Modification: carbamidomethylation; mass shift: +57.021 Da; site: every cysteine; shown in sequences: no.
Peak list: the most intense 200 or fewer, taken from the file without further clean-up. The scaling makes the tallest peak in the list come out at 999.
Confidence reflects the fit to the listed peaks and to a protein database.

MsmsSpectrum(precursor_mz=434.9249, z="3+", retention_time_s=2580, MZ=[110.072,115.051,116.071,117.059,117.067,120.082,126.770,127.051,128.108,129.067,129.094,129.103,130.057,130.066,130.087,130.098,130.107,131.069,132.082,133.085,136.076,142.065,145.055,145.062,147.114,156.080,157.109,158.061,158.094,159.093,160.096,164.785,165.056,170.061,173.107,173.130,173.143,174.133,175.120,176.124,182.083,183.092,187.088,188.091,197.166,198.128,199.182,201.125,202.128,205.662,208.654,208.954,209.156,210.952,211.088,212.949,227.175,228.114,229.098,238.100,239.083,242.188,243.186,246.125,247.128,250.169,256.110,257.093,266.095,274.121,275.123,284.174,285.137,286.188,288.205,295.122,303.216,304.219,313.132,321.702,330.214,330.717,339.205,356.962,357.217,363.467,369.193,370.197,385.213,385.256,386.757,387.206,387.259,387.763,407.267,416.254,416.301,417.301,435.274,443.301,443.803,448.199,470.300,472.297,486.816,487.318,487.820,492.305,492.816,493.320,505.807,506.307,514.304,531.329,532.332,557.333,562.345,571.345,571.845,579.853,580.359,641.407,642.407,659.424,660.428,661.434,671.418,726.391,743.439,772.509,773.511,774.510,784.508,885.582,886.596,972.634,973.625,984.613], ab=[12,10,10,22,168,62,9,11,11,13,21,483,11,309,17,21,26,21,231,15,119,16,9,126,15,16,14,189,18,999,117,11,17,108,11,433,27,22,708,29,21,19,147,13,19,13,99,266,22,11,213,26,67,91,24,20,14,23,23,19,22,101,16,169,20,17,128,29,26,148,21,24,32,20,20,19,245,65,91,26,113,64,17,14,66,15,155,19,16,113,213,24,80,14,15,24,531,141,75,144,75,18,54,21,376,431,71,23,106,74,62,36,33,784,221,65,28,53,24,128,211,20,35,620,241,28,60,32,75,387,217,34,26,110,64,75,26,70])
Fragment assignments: 175.120 y1 | 303.216 y2 | 416.301 y3 | 208.654 y3^2 | 531.329 y4 | 659.424 y5 | 330.214 y5^2 | 772.509 y6 | 386.757 y6^2 | 443.301 y7^2 | 972.634 y8 | 486.816 y8^2 | 579.853 y9^2 | 145.062 b2 | 157.109 y1-H2O | 158.094 y1-NH3 | 286.188 y2-NH3 | 514.304 y4-NH3 | 641.407 y5-H2O | 321.702 y5-NH3^2 | 571.345 y9-NH3^2 | 127.051 b2-H2O | 313.132 b3-H2O | 117.067 a2 | 173.130 int SL-CO | 199.182 int LL-CO | 201.125 int SL | 227.175 int LL | 242.188 int LK | 246.125 int SW-CO | 256.110 int SW-H2O | 274.121 int SW | 357.217 int LKD | 369.193 int WSL-H2O | 387.206 int WSL | 470.300 int LLKD | 159.093 Imm-W | 160.096 Imm-W M+1 | 174.133 int SL-CO M+1 | 176.124 y1 M+1 | 202.128 int SL M+1 | 209.156 y3^2 M+1 | 247.128 int SW-CO M+1 | 275.123 int SW M+1 | 304.219 y2 M+1 | 330.717 y5^2 M+1 | 370.197 int WSL-H2O M+1 | 387.259 y6^2 M+1 | 387.763 y6^2 M+2 | 417.301 y3 M+1 | 443.803 y7^2 M+1 | 487.318 y8^2 M+1 | 487.820 y8^2 M+2 | 532.332 y4 M+1 | 571.845 y9-NH3^2 M+1 | 660.428 y5 M+1 | 661.434 y5 M+2 | 773.511 y6 M+1 | 774.510 y6 M+2
Top candidate: GSWSLLKDLKR 0.99
Modified residues: none | Calculated monoisotopic mass: 1301.7456 Da | Mass error: +5.6 ppm | Intensity explained: 71% | From protein: Izumo sperm-egg fusion protein 1 (IZUMO1, Q8IYV9) | Position in protein: 86-96 | Order taken from the database: G1-S2

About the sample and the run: Sample from Homo sapiens. Protease: trypsin. How were the ions fragmented? By HCD.